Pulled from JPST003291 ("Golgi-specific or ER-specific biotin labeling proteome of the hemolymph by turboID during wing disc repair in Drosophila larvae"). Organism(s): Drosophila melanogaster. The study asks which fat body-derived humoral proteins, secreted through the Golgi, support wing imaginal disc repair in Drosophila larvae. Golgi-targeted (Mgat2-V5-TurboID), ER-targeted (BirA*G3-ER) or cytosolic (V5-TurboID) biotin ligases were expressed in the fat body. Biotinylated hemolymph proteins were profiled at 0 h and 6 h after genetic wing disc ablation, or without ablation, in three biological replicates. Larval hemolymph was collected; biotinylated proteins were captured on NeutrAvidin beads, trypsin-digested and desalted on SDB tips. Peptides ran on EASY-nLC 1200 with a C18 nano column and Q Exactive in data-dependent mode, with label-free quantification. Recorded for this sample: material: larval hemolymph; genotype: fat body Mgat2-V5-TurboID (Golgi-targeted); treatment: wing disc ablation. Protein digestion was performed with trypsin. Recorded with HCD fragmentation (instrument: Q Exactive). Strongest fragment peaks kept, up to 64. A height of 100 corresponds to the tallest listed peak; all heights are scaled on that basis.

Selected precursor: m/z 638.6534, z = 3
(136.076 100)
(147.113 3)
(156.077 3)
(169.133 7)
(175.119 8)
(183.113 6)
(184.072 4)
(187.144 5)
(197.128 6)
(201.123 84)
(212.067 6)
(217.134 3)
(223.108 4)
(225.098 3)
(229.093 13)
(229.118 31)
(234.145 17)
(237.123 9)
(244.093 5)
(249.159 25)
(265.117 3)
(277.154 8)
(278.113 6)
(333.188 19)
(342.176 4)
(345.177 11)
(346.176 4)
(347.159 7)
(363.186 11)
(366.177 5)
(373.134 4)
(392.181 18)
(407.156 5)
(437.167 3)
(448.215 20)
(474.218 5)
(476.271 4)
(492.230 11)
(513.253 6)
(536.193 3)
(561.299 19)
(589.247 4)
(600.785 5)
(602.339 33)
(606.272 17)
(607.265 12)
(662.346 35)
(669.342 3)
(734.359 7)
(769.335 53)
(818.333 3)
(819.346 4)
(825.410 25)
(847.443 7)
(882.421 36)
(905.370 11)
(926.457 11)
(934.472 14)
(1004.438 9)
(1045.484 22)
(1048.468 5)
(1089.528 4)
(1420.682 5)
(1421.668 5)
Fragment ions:
- 175.119: y1 +R
- 333.188: y3 +SA
- 448.215: y4 +D
- 561.299: y5 +I
- 662.346: y6 +T
- 926.457: y8 +TY
- 1420.682: y12
- 229.118: b2 +LN[Deamidated]
- 366.177: b3 +H
- 1089.528: b9
- 201.123: a2
- 237.123: int YT-CO
- 265.117: int YT
- 136.076: imm. Y
First choice: LN[Deamidated]HKPFSYTYTIDSAR
Estimated confidence: 0.95
Theoretical neutral mass: 1912.9319 Da; Mass error: +3.4 ppm; Backbone bonds with an ion: 10 of 15; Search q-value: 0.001; Order not shown by the fragments: L1-N2, P5-Y8, S14-A15